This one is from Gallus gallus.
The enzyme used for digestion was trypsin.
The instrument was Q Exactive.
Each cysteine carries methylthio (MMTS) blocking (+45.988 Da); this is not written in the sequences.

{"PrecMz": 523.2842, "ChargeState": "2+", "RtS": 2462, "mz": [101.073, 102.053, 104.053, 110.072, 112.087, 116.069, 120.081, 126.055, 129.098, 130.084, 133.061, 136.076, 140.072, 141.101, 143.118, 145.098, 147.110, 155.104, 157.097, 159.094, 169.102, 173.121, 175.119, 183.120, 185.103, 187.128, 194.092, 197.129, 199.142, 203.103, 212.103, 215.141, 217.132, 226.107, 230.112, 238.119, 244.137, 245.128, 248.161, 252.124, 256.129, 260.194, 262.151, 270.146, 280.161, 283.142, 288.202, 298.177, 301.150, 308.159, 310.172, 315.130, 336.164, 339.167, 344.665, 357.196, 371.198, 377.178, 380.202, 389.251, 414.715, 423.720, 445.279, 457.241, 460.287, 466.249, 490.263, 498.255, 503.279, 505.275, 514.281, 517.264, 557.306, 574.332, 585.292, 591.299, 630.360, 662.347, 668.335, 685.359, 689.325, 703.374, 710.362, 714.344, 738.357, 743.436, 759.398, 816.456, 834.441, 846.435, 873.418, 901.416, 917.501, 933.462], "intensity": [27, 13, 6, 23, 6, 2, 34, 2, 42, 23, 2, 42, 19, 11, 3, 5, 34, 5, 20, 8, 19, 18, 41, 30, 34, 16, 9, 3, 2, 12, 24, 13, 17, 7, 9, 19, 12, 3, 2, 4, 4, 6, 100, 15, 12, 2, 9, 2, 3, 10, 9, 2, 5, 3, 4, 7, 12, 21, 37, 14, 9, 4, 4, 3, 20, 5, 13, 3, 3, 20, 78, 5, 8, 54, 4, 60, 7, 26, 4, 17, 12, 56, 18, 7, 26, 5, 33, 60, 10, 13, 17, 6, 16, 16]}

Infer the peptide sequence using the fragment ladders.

Neutral mass 1044.554 Da (precursor m/z 523.2842, 2+).

For the y series, read from the C-terminus and start from water plus a proton (19.018):
y1 175.119: +156.101 = R
y2 288.202: +113.083 = L/I
y3 389.251: +101.049 = T
y4 460.287: +71.036 = A
y5 574.332: +114.045 = N
y6 703.374: +129.042 = E
y7 816.456: +113.082 = L/I
y8 917.501: +101.045 = T
Mass difference, last y ion to MH+: 128.06 = Q

Record: peptide QTLENATLR, matched; mass 1044.556 Da, calculated. Caveat: nothing in these steps tells L from I.

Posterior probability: 99%
Annotated peaks: {"101.073": "a1+", "112.087": "imm. R-NH3", "175.119": "y1+", "212.103": "b2-H2O+", "230.112": "b2+", "288.202": "y2+", "315.130": "int. ENA", "389.251": "y3+", "460.287": "y4+", "514.281": "prec-H2O++", "557.306": "y5-NH3+", "574.332": "y5+", "685.359": "y6-H2O+", "703.374": "y6+", "816.456": "y7+", "917.501": "y8+"}